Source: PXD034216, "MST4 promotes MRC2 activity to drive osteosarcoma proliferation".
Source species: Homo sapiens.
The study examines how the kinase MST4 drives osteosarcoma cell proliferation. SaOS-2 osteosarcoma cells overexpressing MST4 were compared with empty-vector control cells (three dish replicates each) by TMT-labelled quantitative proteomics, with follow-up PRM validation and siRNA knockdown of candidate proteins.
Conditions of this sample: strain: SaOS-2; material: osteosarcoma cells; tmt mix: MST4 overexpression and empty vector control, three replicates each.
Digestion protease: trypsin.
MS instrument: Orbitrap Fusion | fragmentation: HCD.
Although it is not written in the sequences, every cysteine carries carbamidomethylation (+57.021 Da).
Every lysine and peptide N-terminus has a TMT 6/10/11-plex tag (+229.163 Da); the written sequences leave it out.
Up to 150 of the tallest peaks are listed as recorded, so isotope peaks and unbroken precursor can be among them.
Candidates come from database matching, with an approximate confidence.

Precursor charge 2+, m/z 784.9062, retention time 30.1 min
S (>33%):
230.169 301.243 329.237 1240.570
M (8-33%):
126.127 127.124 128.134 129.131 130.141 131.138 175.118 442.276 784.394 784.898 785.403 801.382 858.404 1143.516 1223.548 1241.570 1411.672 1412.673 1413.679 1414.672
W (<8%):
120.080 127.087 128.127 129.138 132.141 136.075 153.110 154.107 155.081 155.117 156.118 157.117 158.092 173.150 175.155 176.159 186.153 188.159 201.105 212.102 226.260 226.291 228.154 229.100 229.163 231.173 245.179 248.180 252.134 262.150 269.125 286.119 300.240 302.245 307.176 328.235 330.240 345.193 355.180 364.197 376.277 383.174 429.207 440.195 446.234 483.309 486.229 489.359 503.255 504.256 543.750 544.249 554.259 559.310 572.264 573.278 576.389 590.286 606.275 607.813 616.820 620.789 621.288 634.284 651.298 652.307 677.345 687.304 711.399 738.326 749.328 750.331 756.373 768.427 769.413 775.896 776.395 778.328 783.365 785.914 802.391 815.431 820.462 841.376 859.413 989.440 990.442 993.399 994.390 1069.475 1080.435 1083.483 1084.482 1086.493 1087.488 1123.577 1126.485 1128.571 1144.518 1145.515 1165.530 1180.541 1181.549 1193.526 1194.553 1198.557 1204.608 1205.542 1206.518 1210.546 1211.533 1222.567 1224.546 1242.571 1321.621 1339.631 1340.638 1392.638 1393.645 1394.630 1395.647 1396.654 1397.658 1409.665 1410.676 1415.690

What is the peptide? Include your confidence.
1. VPGPMGPNSGPSSR: confident, 99%

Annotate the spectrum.
reporter at 126.13 | int PG-CO at 127.09 | reporter at 127.12 | reporter at 128.13 | reporter at 128.13 | reporter at 129.13 | reporter at 129.14 | reporter at 130.14 | reporter at 131.14 | reporter isotope at 132.14 | int PG at 155.08 | y1-NH3 at 158.09 | y1 at 175.12 | int PM-CO at 201.11 | int PN at 212.10 | int PM at 229.10 | cleaved tag at 230.17 | cleaved tag isotope at 231.17 | int PGP at 252.13 | y2 at 262.15 | int GPN at 269.13 | int GPM at 286.12 | a1 at 301.24 | a1 isotope at 302.25 | b1 at 329.24 | b1 isotope at 330.24 | int PGPM at 383.17 | y4-NH3 at 429.21 | int PGPMG at 440.20 | y4 at 446.23 | b3 at 483.31 | y5-NH3 at 486.23 | y5 at 503.26 | y5 isotope at 504.26 | y11^2 at 543.75 | y11^2 isotope at 544.25 | y12^2 at 572.26 | y6 at 590.29 | y13^2 at 620.79 | y13^2 isotope at 621.29 | y7-NH3 at 687.30 | b5 at 711.40 | b6 at 768.43 | prec-H2O^2 at 775.90 | prec-H2O^2 isotope at 776.40 | prec^2 at 784.90 | prec^2 isotope at 785.40 | y8 at 801.38 | y8 isotope at 802.39 | y9-NH3 at 841.38 | y9 at 858.40 | y9 isotope at 859.41 | y10 at 989.44 | y10 isotope at 990.44 | y11-NH3 at 1069.48 | y11 at 1086.49 | y11 isotope at 1087.49 | b10 at 1123.58 | y12-NH3 at 1126.49 | y12 at 1143.52 | y12 isotope at 1144.52 | y12 2nd isotope at 1145.52 | y13-H2O at 1222.57 | y13-NH3 at 1223.55 | y13-NH3 isotope at 1224.55 | y13 at 1240.57 | y13 isotope at 1241.57 | y13 2nd isotope at 1242.57

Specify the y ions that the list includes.
y1, y2, y4, y5, y6, y8, y9, y10, y11, y12 and y13.